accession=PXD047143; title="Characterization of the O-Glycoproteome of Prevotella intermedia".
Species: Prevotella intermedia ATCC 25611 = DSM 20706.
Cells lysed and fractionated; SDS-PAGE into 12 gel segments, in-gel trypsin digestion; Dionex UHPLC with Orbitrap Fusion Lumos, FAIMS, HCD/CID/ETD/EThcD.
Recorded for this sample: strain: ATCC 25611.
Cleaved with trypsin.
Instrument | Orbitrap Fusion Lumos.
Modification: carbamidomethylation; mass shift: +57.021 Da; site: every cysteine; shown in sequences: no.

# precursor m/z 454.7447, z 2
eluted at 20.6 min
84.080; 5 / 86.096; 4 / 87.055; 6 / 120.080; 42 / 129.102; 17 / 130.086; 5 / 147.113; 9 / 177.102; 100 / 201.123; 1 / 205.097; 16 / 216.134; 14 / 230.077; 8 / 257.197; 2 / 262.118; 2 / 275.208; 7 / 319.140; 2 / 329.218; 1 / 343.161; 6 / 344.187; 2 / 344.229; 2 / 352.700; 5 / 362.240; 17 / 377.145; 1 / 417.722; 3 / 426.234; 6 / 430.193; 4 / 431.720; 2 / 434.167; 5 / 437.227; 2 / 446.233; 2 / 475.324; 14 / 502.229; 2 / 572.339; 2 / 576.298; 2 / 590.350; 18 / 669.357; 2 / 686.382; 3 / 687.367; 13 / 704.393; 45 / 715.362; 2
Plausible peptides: no reliable match
Measured neutral mass: 907.475 Da